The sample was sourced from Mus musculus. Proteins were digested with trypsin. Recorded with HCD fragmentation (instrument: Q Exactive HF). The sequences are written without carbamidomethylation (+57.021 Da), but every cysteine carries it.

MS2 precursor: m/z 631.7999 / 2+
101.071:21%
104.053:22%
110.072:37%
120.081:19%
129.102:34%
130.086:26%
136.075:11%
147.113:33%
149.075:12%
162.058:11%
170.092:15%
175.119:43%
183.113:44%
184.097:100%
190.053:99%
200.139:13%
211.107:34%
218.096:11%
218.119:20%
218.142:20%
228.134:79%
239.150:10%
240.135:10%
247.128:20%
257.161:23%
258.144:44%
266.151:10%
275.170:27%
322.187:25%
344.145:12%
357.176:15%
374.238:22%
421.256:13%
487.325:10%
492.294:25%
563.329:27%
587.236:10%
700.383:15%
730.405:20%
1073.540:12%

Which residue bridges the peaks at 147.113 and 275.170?
Between the peaks lies a gap of 128.057, matching glutamine (Q), for which the residue mass is 128.059.

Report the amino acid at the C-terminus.
Lysine, written K.

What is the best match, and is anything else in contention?
[+42.0106]-M[+15.9949]DK[+100.0160]NELVQK
Conf.: confident, 99%

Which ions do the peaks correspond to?
mz,ion
147.11,y1+
275.17,y2+
374.24,y3+
487.33,y4+
730.41,y6+
1073.54,y8+
190.05,b1+
129.10,y1-H2O+
130.09,y1-NH3+
257.16,y2-H2O+
258.14,y2-NH3+
162.06,a1+
357.18,internal-NEL
101.07,immonium Q
104.05,immonium M

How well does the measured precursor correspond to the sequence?
theoretical_mz=631.8003; error=-0.6 ppm.

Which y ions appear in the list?
y1, y2, y3, y4, y6 and y8.

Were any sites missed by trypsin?
None were missed.